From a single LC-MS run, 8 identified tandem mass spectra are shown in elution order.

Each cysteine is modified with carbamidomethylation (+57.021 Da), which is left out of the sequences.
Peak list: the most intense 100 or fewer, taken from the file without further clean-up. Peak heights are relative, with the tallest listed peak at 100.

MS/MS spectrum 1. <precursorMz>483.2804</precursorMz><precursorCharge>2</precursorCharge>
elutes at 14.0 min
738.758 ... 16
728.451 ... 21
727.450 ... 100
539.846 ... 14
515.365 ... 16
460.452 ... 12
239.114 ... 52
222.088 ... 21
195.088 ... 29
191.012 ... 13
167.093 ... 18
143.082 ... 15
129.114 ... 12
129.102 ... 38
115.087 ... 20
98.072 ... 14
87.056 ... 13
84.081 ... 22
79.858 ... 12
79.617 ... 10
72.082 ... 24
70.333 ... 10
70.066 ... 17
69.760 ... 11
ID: THPDLVKR [probable, 90%]
PTMs: none
Chemical formula: C42H72N14O12
Theoretical neutral mass: 964.5454 Da
Precursor neutral mass: 964.546 Da
Peak assignments:
y4 515.365
y6 727.450
b2 239.114
imm. P 70.066
imm. V 72.082
imm. K-NH3 84.081
imm. R 129.114
y6 isotope 728.451

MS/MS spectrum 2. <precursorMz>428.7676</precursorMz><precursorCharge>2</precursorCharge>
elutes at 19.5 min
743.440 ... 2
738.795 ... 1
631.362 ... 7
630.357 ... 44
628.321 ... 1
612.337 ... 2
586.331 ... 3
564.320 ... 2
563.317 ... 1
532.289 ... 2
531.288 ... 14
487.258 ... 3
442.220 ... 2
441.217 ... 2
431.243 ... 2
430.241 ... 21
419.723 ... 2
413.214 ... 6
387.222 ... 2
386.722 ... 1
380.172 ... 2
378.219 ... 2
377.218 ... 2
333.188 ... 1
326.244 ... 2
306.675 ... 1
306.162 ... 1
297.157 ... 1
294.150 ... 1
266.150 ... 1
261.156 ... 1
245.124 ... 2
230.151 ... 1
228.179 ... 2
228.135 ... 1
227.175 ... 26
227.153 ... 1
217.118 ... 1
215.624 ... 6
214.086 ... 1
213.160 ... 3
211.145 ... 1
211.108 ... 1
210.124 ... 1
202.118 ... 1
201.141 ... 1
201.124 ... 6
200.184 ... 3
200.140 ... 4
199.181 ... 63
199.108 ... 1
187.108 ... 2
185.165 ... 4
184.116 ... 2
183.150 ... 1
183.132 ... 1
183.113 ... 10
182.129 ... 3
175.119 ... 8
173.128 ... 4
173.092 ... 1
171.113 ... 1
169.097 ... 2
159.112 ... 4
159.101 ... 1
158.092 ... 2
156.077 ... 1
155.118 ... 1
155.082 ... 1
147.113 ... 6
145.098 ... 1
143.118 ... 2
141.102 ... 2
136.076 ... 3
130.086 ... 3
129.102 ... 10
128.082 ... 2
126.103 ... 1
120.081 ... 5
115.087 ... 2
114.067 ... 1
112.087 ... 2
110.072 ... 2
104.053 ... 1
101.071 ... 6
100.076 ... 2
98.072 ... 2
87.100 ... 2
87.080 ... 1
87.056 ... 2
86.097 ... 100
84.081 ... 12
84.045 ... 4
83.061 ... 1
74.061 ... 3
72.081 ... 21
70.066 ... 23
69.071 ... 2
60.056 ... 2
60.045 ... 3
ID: LIVTPASR [secure, 99%]
PTMs: none
Chemical formula: C38H69N11O11
Theoretical neutral mass: 855.5178 Da
Precursor neutral mass: 855.521 Da
Peak assignments:
y1 175.119
y3 333.188
y4^2+ 215.624
y5 531.288
y5^2+ 266.150
y6 630.357
y7 743.440
b2 227.175
b3 326.244
y1-NH3 158.092
y2-NH3 245.124
y4-NH3 413.214
y6-H2O^2+ 306.675
a2 199.181
PA-CO internal 141.102
PA internal 169.097
TP-CO internal 171.113
VT-CO internal 173.128
VT-H2O internal 183.113
IV-CO internal 185.165
TP internal 199.108
VT internal 201.124
IV internal 213.160
imm. S 60.045
imm. P 70.066
imm. V 72.081
imm. T 74.061
imm. L/I 86.097
imm. R-NH3 112.087
imm. L/I isotope 87.100
VT-H2O internal isotope 184.116
a2 isotope 200.184
b2 isotope 228.179
y5 isotope 532.289
y6 isotope 631.362

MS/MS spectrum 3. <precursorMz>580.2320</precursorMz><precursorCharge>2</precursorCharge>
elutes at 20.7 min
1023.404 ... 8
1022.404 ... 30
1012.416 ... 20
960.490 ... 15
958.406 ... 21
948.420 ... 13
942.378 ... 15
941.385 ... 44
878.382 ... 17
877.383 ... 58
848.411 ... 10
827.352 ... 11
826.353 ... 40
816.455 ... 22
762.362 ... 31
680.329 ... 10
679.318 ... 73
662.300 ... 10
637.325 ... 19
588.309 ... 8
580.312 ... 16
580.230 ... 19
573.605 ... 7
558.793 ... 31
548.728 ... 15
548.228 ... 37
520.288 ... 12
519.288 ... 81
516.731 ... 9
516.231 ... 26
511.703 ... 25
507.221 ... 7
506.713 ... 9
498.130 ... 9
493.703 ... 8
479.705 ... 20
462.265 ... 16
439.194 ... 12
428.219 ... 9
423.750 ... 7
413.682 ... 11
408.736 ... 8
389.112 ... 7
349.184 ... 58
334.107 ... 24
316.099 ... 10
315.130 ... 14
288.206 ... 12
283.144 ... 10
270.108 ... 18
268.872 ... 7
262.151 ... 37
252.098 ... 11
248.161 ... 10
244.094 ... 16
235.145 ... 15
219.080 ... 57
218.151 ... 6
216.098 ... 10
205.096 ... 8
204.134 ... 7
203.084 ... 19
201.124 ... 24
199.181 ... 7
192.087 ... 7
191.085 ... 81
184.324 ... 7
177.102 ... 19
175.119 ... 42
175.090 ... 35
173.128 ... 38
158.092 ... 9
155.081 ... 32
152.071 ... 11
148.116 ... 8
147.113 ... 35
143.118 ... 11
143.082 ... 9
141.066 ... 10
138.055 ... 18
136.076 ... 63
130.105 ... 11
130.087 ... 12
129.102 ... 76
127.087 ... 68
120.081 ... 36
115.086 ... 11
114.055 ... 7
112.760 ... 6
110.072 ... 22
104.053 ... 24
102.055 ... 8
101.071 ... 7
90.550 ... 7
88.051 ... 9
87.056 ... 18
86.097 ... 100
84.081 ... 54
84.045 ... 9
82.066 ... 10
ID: M(ox)ADM(ox)CGLSSR [secure, 99%]
PTMs: oxidation on M1 and oxidation on M4
Chemical formula: C42H74N14O18S3
Theoretical neutral mass: 1158.4468 Da
Precursor neutral mass: 1158.449 Da
Peak assignments:
y1 175.119
y2 262.151
y3 349.184
y4 462.265
y5 519.288
y6 679.318
y7 826.353
y7^2+ 413.682
y8 941.385
y9 1012.416
y9^2+ 506.713
b2 219.080
b3 334.107
y1-NH3 158.092
y6-NH3 662.300
y8-CH4SO 877.383
y9-CH4SO 948.420
b2-CH4SO 155.081
b3-CH4SO 270.108
b3-H2O 316.099
a2 191.085
p-CH4SO^2+ 548.228
p^2+ 580.230
imm. L/I 86.097
imm. M 104.053
a2 isotope 192.087
y5 isotope 520.288
p-CH4SO^2+ isotope 548.728
y7 isotope 827.352
y8-CH4SO isotope 878.382

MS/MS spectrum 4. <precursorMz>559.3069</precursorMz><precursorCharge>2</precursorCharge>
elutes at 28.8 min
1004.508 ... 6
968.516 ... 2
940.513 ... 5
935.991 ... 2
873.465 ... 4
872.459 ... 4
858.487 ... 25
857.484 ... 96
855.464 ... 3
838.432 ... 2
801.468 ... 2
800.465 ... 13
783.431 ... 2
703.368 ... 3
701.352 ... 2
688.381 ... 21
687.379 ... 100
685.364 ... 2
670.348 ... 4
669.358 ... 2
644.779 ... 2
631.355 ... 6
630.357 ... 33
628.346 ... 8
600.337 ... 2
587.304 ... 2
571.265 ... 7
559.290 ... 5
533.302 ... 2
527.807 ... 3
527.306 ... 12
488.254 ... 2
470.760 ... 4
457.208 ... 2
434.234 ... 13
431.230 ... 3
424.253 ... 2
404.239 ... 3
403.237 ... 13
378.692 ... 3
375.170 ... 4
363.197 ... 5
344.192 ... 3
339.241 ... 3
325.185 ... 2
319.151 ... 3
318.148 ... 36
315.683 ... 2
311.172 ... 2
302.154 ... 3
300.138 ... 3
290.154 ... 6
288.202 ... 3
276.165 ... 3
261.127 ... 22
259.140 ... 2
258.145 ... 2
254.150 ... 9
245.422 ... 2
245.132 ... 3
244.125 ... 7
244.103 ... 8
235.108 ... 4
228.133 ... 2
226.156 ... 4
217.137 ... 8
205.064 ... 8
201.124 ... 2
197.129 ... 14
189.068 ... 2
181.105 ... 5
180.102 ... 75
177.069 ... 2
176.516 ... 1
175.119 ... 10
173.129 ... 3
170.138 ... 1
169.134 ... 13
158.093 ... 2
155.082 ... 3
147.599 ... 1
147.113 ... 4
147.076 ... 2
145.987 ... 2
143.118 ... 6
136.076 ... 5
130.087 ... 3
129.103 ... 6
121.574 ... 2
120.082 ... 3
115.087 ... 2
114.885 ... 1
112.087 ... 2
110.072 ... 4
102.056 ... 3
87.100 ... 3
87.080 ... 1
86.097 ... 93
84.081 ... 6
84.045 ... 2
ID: IM(ox)GIGPVASTR [secure, 99%]
PTMs: oxidation on M2
Chemical formula: C47H84N14O15S
Theoretical neutral mass: 1116.5961 Da
Precursor neutral mass: 1116.599 Da
Peak assignments:
y1 175.119
y2 276.165
y3 363.197
y4 434.234
y5 533.302
y6 630.357
y6^2+ 315.683
y7 687.379
y7^2+ 344.192
y8 800.465
y9 857.484
y10 1004.508
b2 261.127
b3 318.148
b4 431.230
b5 488.254
y1-NH3 158.093
y2-NH3 259.140
y7-H2O 669.358
y7-NH3 670.348
y8-NH3 783.431
b2-CH4SO 197.129
b3-CH4SO 254.150
b3-H2O 300.138
b5-CH4SO 424.253
a3 290.154
a4 403.237
p-CH4SO^2+ 527.306
GP internal 155.082
M(ox)G-CO internal 177.069
M(ox)G internal 205.064
GIG internal 228.133
VAS internal 258.145
GIGP internal 325.185
M(ox)GIG internal 375.170
imm. L/I 86.097
imm. R-NH3 112.087
imm. L/I isotope 87.100
b3 isotope 319.151
a4 isotope 404.239
p-CH4SO^2+ isotope 527.807
y6 isotope 631.355
y7 isotope 688.381
y8 isotope 801.468
y9 isotope 858.487

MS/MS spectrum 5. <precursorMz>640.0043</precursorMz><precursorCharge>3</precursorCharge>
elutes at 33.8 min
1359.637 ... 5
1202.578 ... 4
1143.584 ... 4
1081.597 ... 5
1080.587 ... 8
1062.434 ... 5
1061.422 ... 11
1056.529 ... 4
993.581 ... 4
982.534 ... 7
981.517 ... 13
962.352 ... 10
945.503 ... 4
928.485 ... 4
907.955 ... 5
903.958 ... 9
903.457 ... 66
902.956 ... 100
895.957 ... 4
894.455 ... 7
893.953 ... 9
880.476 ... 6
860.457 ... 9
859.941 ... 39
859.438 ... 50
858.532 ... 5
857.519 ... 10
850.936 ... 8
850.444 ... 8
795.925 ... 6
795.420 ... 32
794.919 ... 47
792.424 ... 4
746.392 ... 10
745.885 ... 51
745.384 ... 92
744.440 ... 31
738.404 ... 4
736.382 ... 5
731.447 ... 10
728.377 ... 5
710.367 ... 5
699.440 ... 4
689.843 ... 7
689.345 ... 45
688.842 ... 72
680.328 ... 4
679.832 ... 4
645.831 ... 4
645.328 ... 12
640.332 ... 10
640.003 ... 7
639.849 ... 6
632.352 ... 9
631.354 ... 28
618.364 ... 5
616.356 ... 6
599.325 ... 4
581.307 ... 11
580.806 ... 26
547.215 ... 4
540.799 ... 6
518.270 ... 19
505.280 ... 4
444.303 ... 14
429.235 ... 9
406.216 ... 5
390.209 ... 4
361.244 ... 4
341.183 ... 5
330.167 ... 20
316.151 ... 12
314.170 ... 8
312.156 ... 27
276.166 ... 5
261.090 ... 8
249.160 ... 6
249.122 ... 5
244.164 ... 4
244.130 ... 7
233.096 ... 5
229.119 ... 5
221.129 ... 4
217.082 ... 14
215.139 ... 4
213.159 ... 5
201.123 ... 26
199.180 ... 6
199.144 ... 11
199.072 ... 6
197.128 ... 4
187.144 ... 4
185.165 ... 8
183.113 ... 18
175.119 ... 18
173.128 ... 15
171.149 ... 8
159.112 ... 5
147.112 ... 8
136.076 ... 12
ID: ISEVISESQTVEGDLRR [secure, 99%]
PTMs: none
Chemical formula: C79H136N24O31
Theoretical neutral mass: 1916.9803 Da
Precursor neutral mass: 1916.991 Da
Peak assignments:
y1 175.119
y3 444.303
y5 616.356
y6 745.384
y8 945.503
y10^2+ 580.806
y11^2+ 645.328
y12^2+ 688.842
y14^2+ 794.919
y15^2+ 859.438
y16^2+ 902.956
b2 201.123
b3 330.167
b4 429.235
y5-NH3 599.325
y6-NH3 728.377
y8-NH3 928.485
y10-NH3 1143.584
y12-H2O^2+ 679.832
y12-NH3^2+ 680.328
y13-H2O^2+ 736.382
y15-H2O^2+ 850.444
y16-H2O^2+ 893.953
b2-H2O 183.113
b3-H2O 312.156
b10-H2O 1056.529
a2 173.128
p^3+ 640.003
VI-CO internal 185.165
SE-H2O internal 199.072
VI internal 213.159
SE internal 217.082
EV internal 229.119
SEV internal 316.151
y10^2+ isotope 581.307
p^3+ isotope 640.332
y11^2+ isotope 645.831
y12^2+ isotope 689.345
y12^2+ 2nd isotope 689.843
y6 isotope 746.392
y14^2+ isotope 795.420
y14^2+ 2nd isotope 795.925
y15^2+ isotope 859.941
y16-H2O^2+ isotope 894.455
y16^2+ isotope 903.457
y16^2+ 2nd isotope 903.958

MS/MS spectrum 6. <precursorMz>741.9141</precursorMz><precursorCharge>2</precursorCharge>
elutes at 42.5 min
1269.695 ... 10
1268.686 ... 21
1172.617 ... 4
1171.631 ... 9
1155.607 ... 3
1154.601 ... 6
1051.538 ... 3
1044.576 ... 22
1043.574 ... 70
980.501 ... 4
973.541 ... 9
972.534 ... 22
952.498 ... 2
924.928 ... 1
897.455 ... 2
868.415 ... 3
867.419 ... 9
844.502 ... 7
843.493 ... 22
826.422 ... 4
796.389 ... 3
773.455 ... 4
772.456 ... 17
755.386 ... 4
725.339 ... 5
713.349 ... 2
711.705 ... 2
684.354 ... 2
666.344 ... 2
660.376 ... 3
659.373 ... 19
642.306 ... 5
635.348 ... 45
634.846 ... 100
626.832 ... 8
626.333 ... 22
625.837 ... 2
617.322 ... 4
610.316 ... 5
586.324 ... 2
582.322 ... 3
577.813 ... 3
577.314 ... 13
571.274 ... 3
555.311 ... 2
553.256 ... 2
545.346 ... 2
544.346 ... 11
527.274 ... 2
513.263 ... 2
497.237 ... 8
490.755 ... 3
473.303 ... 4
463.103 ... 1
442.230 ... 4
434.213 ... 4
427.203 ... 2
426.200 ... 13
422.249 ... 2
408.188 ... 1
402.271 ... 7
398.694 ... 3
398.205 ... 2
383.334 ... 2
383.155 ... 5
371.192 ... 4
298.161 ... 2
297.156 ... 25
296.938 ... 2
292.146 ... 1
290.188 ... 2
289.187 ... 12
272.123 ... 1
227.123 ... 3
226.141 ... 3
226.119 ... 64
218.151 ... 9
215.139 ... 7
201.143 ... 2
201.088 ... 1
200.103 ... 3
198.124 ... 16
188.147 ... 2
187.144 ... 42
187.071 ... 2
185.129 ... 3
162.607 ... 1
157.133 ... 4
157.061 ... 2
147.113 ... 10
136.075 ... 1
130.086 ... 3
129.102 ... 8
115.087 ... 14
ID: TIPQAEALDAALAAK [secure, 99%]
PTMs: none
Chemical formula: C65H111N17O22
Theoretical neutral mass: 1481.8090 Da
Precursor neutral mass: 1481.814 Da
Peak assignments:
y1 147.113
y2 218.151
y3 289.187
y4 402.271
y5 473.303
y6 544.346
y7 659.373
y8 772.456
y9 843.493
y9^2+ 422.249
y10 972.534
y11 1043.574
y12 1171.631
y12^2+ 586.324
y13 1268.686
y13^2+ 634.846
b2 215.139
y1-H2O 129.102
y1-NH3 130.086
y12-NH3 1154.601
y12-H2O^2+ 577.314
y13-H2O^2+ 625.837
y13-NH3^2+ 626.333
a2 187.144
AL-CO internal 157.133
AL internal 185.129
DA internal 187.071
PQ-CO internal 198.124
QA internal 200.103
AE internal 201.088
PQ internal 226.119
AEA internal 272.123
PQA internal 297.156
ALDA internal 371.192
PQAE internal 426.200
PQAEA internal 497.237
PQAEAL internal 610.316
a2 isotope 188.147
PQ internal isotope 227.123
y3 isotope 290.188
PQA internal isotope 298.161
PQAE internal isotope 427.203
y6 isotope 545.346
y12-H2O^2+ isotope 577.813
y13-NH3^2+ isotope 626.832
y13^2+ isotope 635.348
y7 isotope 660.376
y8 isotope 773.455
y9 isotope 844.502
y10 isotope 973.541
y11 isotope 1044.576
y12-NH3 isotope 1155.607
y13 isotope 1269.695

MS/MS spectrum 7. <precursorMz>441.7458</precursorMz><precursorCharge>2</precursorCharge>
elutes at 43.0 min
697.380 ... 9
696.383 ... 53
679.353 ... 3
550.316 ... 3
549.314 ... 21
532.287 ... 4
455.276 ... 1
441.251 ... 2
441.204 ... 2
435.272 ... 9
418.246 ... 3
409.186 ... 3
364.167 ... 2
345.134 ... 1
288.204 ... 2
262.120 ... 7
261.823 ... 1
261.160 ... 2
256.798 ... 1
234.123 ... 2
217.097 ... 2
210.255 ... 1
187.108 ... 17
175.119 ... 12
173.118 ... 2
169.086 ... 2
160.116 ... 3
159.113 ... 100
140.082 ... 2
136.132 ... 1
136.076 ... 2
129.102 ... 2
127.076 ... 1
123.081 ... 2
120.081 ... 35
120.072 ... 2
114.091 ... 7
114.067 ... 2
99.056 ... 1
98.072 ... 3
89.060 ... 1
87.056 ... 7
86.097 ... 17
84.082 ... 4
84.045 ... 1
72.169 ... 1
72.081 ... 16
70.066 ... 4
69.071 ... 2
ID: SVFNFLR [secure, 99%]
PTMs: none
Chemical formula: C42H63N11O10
Theoretical neutral mass: 881.4759 Da
Precursor neutral mass: 881.477 Da
Peak assignments:
y1 175.119
y2 288.204
y3 435.272
y4 549.314
y5 696.383
b2 187.108
y3-NH3 418.246
y4-NH3 532.287
y5-NH3 679.353
a2 159.113
FN-CO internal 234.123
FL internal 261.160
FN internal 262.120
FNF internal 409.186
imm. V 72.081
imm. L/I 86.097
imm. N 87.056
imm. F 120.081
a2 isotope 160.116
y4 isotope 550.316
y5 isotope 697.380

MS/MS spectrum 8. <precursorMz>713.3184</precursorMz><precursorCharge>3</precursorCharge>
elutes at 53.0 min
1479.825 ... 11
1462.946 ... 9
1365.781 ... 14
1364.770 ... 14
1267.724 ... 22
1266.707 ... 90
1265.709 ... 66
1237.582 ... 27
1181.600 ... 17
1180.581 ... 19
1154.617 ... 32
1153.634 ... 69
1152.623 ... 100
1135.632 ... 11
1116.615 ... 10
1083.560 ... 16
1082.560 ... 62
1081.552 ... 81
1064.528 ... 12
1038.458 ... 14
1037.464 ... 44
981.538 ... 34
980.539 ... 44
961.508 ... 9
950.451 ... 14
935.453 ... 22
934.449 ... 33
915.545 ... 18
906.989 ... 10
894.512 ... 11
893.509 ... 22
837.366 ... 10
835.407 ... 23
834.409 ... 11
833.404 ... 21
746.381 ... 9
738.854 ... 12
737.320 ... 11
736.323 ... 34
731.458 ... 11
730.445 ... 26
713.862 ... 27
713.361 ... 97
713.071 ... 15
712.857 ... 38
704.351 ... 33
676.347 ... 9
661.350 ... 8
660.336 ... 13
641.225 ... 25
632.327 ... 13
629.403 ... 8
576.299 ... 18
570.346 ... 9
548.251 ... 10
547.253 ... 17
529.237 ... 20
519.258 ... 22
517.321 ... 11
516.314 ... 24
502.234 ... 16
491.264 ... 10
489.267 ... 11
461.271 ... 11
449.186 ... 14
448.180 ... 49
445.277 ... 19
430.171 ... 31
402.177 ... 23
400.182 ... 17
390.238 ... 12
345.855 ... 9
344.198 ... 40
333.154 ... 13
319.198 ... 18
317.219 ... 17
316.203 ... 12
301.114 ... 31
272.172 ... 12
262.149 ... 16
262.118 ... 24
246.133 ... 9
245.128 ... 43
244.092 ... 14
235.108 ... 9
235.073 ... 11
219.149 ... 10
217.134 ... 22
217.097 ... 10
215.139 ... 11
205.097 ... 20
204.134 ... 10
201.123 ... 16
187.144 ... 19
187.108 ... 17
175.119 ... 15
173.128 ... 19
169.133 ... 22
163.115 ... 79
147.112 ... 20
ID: M(ox)SSFGDFISLSDVCDAATAK [probable, 90%]
PTMs: oxidation on M1
Chemical formula: C90H140N22O34S2
Theoretical neutral mass: 2136.9344 Da
Precursor neutral mass: 2136.933 Da
Peak assignments:
y1 147.112
y3 319.198
y4 390.238
y5 461.271
y6 576.299
y7 736.323
y8 835.407
y10 1037.464
y12 1237.582
b2 235.073
b6 641.225
y2-NH3 201.123
y4-NH3^2+ 187.108
y7 isotope 737.320

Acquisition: Organisms in this study: Anaerostipes caccae and Pseudoramibacter alactolyticus. Experimental condition: material: cells; time: mid-exponential phase. The digest was prepared with trypsin. The measurements used Q Exactive as the mass spectrometer and HCD for fragmentation.